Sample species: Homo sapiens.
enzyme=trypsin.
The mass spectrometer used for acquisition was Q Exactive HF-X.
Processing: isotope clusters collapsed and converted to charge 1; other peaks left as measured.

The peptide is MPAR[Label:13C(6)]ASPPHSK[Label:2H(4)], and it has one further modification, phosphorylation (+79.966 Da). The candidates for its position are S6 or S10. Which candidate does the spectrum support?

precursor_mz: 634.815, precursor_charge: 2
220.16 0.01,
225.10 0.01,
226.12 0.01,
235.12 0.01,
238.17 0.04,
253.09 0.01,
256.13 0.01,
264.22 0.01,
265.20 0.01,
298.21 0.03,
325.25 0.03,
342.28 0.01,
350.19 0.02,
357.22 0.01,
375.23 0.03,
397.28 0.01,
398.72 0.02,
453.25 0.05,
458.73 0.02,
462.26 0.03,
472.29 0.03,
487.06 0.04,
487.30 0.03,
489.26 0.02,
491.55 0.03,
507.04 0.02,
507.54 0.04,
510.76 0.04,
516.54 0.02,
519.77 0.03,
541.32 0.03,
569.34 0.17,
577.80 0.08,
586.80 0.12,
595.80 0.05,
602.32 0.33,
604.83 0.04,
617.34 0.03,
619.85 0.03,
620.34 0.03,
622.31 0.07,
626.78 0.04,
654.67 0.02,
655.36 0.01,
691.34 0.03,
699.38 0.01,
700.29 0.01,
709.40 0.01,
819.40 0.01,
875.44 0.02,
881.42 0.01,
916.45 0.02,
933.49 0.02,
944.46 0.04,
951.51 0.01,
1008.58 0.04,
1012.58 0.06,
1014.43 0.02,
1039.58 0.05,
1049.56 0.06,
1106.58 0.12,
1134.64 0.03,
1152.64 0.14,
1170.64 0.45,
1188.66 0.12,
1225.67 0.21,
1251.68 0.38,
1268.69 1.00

Position of the modification: S6. Written out: MPAR[Label:13C(6)]AS[Phospho]PPHSK[Label:2H(4)]. y2+ at 238.17, y4+ at 472.29 and y5+ at 569.34 will fit S6 but will not fit S10.

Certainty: 99%
Peak annotations: 238.17 [y2+] | 375.23 [y3+] | 472.29 [y4+] | 569.34 [y5+] | 462.26 [b4+] | 700.29 [b6+] | 220.16 [y2-H2O+] | 357.22 [y3-H2O+] | 709.40 [y7-H3PO4+] | 602.32 [b6-H3PO4+] | 699.38 [b7-H3PO4+] | 350.19 [b7-H3PO4++] | 398.72 [b8-H3PO4++] | 933.49 [b9-H3PO4+] | 1014.43 [b9-NH3+] | 510.76 [b10-H3PO4++]